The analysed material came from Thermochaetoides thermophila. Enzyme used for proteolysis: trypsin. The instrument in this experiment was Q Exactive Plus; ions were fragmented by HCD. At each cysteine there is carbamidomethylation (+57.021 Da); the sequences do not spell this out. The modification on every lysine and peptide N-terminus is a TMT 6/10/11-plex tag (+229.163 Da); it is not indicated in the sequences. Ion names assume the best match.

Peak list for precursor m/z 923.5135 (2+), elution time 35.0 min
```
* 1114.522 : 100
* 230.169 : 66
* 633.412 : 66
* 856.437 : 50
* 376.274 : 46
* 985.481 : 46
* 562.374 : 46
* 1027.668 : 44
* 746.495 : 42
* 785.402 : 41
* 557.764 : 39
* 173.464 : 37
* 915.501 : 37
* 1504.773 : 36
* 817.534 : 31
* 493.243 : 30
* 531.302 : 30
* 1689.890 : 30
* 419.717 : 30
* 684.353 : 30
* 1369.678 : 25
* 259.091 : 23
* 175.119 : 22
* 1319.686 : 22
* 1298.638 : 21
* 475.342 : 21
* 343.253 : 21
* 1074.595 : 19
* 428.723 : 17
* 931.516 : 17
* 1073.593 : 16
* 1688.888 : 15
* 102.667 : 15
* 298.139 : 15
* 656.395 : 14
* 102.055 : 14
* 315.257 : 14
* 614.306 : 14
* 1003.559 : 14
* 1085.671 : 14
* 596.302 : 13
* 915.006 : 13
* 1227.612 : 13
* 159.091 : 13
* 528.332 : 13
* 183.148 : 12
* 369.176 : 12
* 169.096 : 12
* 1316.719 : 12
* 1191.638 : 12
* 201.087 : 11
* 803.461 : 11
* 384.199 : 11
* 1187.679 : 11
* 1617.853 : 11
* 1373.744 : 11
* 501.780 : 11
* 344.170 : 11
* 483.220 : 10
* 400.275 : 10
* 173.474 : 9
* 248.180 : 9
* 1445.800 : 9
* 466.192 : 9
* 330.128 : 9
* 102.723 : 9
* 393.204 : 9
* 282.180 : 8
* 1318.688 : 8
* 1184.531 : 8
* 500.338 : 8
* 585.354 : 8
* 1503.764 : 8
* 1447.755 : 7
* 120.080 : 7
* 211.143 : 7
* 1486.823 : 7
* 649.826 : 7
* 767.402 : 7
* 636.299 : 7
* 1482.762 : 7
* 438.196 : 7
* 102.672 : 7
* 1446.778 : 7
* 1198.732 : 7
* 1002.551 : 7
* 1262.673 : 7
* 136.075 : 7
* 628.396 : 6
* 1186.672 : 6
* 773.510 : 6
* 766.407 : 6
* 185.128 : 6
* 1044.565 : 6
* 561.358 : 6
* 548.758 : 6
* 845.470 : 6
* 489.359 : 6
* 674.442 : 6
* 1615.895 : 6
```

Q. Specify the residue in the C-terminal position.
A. It is arginine (R).

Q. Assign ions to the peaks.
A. 175.119 y1 +R | 531.302 y4 +GLW | 915.501 y8 | 1318.688 y12 | 1503.764 y14 +GQ | 343.253 b1 +L | 400.275 b2 +G | 528.332 b3 +Q | 585.354 b4 +G | 656.395 b5 +A | 803.461 b6 +F | 931.516 b7 +Q | 1002.551 b8 +A | 1073.593 b9 +A | 1186.672 b10 +L | 344.170 y2-NH3 | 315.257 a1 | 500.338 a3 | 628.396 a5 | 102.055 Imm-E | 120.080 Imm-F | 159.091 Imm-W | 230.169 whole tag | 1074.595 b9 M+1

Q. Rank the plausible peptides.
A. LGQGAFQAALEGLWR (firm, 99%)

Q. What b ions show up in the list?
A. b1, b2, b3, b4, b5, b6, b7, b8, b9 and b10.

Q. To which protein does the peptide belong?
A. Uncharacterized protein (CTHT_0014160, G0S1M7, Chaetomium thermophilum), residues 247 to 261.

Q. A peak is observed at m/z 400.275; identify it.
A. You are looking at b2 at m/z 400.275, which corresponds to the first 2 residues (LG), charge 1+.